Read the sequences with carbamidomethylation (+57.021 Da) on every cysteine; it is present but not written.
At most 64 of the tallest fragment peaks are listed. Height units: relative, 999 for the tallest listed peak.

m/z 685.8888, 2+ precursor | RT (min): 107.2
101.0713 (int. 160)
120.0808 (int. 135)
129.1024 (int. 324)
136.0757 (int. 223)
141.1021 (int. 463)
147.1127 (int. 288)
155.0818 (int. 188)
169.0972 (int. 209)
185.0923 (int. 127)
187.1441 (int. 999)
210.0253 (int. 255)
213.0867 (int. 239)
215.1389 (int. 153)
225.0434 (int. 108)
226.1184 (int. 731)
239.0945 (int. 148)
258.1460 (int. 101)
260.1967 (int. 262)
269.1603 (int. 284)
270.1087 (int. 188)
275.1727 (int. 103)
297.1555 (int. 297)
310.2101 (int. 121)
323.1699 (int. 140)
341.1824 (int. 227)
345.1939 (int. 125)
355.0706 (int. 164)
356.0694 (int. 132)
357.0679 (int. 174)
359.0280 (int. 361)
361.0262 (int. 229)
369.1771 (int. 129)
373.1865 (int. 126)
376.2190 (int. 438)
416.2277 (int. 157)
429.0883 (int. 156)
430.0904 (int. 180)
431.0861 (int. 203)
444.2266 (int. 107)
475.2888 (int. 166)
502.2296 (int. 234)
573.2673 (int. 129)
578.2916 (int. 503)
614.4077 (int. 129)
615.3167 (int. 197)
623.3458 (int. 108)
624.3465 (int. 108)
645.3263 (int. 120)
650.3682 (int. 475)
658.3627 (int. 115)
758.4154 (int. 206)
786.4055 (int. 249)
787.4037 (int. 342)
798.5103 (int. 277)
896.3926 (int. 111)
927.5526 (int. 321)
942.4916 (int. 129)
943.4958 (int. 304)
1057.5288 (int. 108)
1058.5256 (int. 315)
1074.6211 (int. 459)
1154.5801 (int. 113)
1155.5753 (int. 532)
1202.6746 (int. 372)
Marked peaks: y(1) +K 147.1127, y(2) +Q 275.1727, y(3) +T 376.2190, y(4) +V 475.2888, y(7) +IPL 798.5103, y(8) +E 927.5526, y(9) +F 1074.6211, y(11) +GA 1202.6746, y(12)++ +P 650.3682, b(2) +AP 169.0972, b(3) +G 226.1184, b(4) +A 297.1555, b(5) +F 444.2266, b(6) +E 573.2673, y(1)-H2O 129.1024, y(2)-NH3 258.1460, a(2) 141.1021, a(4) 269.1603, a(5) 416.2277, PLV internal 310.2101, PGAF internal 373.1865, PGAFE internal 502.2296, PGAFEI internal 615.3167, immonium Q 101.0713, immonium F 120.0808
Proposed sequence: APGAFEIPLVTQK, near certain, 99%
Monoisotopic mass: 1369.7606 Da
Mass error: +1.8 ppm
Matched intensity: 44%
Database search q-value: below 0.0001
Source protein: 6,7-dimethyl-8-ribityllumazine synthase (ribH, Q9HWX5)
Protein's organism: Pseudomonas aeruginosa
Order not shown by the fragments: I7-L9

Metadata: Derived from Pseudomonas aeruginosa PAO1. The peptides result from digestion with trypsin. MS instrument: Q Exactive.